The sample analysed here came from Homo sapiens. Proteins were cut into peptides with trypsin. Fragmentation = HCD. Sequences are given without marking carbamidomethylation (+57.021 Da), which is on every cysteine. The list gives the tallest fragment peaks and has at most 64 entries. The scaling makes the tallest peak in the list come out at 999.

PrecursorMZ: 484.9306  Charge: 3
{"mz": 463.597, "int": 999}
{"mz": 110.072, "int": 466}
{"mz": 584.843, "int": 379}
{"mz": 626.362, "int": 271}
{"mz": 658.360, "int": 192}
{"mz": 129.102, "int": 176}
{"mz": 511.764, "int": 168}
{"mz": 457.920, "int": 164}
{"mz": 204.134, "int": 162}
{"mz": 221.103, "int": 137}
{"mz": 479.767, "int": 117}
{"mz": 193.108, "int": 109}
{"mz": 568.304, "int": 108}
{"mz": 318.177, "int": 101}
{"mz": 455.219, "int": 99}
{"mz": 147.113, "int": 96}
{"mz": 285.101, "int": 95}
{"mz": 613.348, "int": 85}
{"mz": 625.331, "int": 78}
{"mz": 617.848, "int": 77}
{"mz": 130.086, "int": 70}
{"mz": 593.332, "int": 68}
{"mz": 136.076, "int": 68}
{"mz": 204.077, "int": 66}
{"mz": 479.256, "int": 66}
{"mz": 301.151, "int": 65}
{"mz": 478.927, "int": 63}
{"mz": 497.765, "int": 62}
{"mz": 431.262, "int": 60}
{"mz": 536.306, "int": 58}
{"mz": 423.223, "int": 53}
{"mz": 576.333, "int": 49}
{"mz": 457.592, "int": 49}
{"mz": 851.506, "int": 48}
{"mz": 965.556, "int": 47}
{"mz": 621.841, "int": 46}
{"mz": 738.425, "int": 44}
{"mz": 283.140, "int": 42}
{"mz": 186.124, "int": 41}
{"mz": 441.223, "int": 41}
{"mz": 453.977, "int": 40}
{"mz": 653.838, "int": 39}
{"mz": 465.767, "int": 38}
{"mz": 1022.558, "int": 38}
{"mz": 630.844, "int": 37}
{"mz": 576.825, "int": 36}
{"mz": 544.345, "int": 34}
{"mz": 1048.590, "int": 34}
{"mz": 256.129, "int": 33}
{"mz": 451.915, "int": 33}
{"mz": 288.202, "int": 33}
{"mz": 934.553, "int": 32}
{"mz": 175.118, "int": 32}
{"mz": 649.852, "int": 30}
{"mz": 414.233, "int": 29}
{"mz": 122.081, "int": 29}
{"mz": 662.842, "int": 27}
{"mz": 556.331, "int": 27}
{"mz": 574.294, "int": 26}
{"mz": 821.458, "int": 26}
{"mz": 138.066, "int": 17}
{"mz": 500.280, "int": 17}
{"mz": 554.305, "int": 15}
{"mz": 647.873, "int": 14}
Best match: HM[+15.9949]GPSRNLLLNGK (0.99)
PTMs: oxidation on M2 | Precursor error: +2.2 ppm | Share of listed intensity explained: 69% | Backbone bonds with an ion: 8 of 12 | Taxon: Homo sapiens | Residues the ladder does not order: P4-L8
Identified fragments:
110.072: immonium H
129.102: y1-H2O
130.086: y1-NH3
147.113: y1
186.124: y2-H2O
204.134: y2
221.103: b2-CH4SO
285.101: b2
301.151: y3-NH3
318.177: y3
414.233: y4-NH3
431.262: y4
455.219: b8²⁺
463.597: p-CH4SO³⁺
478.927: p-H2O³⁺
479.256: p-NH3³⁺
511.764: b9²⁺
544.345: y5
556.331: y10²⁺
568.304: b10²⁺
576.333: y11-NH3²⁺
584.843: y11²⁺
625.331: b11²⁺
626.362: y12-CH4SO²⁺
649.852: y12-NH3²⁺
653.838: b12²⁺
658.360: y12²⁺